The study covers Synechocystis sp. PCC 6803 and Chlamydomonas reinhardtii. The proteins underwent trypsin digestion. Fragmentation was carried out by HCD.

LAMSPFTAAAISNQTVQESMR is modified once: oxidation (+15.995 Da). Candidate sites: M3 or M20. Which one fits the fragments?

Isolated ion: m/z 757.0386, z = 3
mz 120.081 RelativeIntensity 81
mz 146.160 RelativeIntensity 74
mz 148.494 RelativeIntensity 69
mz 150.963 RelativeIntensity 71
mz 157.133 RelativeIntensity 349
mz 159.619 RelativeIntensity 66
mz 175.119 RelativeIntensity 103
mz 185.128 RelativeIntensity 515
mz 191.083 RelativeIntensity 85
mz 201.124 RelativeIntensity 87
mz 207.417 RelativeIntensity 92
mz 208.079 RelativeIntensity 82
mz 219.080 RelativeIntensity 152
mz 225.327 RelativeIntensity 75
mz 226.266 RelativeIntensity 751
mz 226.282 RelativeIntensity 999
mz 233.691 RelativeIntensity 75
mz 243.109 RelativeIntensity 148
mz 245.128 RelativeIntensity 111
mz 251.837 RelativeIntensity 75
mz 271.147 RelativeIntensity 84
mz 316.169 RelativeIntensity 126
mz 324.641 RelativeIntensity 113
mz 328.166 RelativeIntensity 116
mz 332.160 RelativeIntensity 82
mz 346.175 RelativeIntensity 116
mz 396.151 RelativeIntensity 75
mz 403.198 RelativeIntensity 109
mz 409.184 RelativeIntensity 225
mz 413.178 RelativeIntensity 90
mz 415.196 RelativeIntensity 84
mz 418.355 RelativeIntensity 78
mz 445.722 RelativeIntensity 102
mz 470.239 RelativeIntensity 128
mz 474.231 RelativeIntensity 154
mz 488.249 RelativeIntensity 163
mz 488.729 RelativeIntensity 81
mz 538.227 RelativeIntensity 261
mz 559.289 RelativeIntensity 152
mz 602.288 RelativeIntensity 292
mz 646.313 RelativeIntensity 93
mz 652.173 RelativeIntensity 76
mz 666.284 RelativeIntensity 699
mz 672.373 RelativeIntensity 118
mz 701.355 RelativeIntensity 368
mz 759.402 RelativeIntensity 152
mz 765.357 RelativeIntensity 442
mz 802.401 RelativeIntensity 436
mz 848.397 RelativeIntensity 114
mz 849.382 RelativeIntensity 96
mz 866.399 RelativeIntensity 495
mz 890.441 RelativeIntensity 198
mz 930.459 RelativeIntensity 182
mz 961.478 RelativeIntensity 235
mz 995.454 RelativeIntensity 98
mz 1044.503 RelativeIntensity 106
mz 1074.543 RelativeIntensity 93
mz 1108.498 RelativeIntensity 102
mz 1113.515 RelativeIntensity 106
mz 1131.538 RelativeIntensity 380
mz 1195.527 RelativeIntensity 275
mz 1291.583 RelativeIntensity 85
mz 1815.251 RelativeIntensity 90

Fits M20, not M3: y5 at 666.284, y6 at 765.357 and y7 at 866.399. The modified site is M20, giving LAMSPFTAAAISNQTVQESM(+15.99)R.

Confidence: very high
Explained peaks: y5 (666.284), b2 (185.128), y7 (866.399), y6 (765.357), y7-CH4SO (802.401), y10-CH4SO (1131.538), y6-CH4SO (701.355), a2 (157.133), y5-CH4SO (602.288), y10 (1195.527), y4 (538.227), b10 (961.478), y3 (409.184), b9 (890.441), y8-CH4SO (930.459), internal-PFTAA (488.249), y4-CH4SO (474.231), internal-PFTAAA (559.289), internal-MS (219.080), internal-NQ (243.109), b3 (316.169), internal-PFT-H2O (328.166), internal-PFT (346.175), y7-H2O (848.397), y5-H2O++ (324.641), internal-PF (245.128), b4 (403.198), y9-CH4SO (1044.503), y1 (175.119), y9 (1108.498), y7-NH3 (849.382), internal-IS (201.124), y11-NH3 (1291.583), internal-MS-CO (191.083), internal-SPF (332.160), immonium F (120.081), y8-H2O++ (488.729)